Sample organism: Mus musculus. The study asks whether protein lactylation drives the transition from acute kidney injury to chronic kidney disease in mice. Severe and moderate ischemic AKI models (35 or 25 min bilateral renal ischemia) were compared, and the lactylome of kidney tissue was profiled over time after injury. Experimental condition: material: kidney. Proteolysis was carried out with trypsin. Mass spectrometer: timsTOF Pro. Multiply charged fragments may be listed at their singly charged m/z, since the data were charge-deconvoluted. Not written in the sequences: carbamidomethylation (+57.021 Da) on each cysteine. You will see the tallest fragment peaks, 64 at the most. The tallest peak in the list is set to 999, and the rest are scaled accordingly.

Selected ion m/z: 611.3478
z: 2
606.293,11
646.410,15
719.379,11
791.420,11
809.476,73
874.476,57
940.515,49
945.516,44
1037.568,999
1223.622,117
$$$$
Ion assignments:
mz,ion
646.410,y5
809.476,y6
940.515,y7
1037.568,y8
606.293,internal-PMYK[hydroxyisobutyryl]
719.379,internal-PMYK[hydroxyisobutyryl]I
Proposed sequence: AIPMYK[hydroxyisobutyryl]IATK [speculative]
Observed mass: 1220.681 Da